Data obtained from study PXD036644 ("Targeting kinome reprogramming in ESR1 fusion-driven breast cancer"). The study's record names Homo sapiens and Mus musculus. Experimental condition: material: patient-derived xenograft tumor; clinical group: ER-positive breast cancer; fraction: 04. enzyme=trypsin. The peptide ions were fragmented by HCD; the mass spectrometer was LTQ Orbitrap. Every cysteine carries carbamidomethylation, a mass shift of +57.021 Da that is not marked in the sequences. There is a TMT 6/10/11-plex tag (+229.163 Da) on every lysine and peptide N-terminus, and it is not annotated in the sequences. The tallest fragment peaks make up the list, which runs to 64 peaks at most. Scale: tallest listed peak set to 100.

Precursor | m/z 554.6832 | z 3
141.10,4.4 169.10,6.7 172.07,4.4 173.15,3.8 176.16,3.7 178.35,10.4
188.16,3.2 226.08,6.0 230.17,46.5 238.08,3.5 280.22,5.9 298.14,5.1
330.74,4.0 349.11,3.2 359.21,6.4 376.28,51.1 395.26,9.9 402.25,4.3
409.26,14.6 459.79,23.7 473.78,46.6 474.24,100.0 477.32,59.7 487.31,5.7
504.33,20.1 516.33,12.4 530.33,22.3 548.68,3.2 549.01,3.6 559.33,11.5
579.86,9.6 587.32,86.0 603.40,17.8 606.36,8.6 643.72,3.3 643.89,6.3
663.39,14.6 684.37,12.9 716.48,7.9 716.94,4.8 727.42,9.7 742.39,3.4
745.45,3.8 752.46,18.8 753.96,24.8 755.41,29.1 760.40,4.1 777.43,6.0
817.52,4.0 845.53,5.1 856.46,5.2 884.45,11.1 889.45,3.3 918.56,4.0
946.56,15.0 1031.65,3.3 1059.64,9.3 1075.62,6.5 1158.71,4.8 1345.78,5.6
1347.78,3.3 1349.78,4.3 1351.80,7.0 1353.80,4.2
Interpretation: KTEEIVQK
Reliability: almost certain
Monoisotopic mass: 1661.0332 Da
Share of listed intensity explained: 36%
Bond coverage: 6 of 7
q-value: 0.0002
Explained peaks:
- y1, 376.28
- b4 2+, 473.78
- intact tag, 230.17
- b5 2+, 530.33
- y2, 504.33
- y3, 603.40
- b4, 946.56
- b3 2+, 409.26
- b6 2+, 579.86
- b5, 1059.64
- y4, 716.48
- y7, 1075.62
- y7 3+, 359.21
- b7 2+, 643.89
- y2-NH3, 487.31
- y5, 845.53
- b6, 1158.71
- a4, 918.56
- b3, 817.52
- p-NH3 3+, 549.01
- a5, 1031.65
- p-H2O 3+, 548.68